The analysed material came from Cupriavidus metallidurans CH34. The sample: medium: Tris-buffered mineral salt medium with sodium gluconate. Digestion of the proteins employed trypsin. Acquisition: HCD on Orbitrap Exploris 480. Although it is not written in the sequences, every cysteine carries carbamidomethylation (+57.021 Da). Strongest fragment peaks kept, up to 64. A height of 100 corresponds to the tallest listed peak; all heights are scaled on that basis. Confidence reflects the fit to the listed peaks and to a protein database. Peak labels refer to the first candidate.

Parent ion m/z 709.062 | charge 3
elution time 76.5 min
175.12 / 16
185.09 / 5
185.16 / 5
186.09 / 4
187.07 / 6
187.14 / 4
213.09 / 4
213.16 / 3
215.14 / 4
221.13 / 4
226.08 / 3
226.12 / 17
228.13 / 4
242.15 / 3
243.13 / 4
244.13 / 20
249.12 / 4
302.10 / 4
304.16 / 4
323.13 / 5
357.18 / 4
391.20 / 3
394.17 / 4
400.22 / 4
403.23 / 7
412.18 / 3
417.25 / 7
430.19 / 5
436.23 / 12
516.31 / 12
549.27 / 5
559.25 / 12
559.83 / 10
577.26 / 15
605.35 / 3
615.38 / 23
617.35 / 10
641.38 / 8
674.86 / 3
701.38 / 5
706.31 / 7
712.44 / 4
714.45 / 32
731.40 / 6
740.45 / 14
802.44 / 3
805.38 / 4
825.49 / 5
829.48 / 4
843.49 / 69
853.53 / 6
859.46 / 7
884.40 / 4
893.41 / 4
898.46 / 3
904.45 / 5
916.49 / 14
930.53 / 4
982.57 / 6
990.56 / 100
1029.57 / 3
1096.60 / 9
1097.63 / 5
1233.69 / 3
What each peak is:
403.23  y4
516.31  y5
605.35  b11(2+)
641.38  b6
712.44  a7
731.40  y8
740.45  b7
802.44  y9
853.53  b8
859.46  y10
916.49  y11
982.57  b9
1029.57  y12
1096.60  b10
Peptide candidates: {"RLGQSVVIENLGGAGGTIGAQK": "99%"}
Formula: C90H157N29O30; Theoretical neutral mass: 2124.1651 Da; Matched intensity: 17%; Bonds covered: 11 of 21; Taxon: Cupriavidus metallidurans; Residues whose order the peaks leave open: R1-V6, G15-T17, G19-K22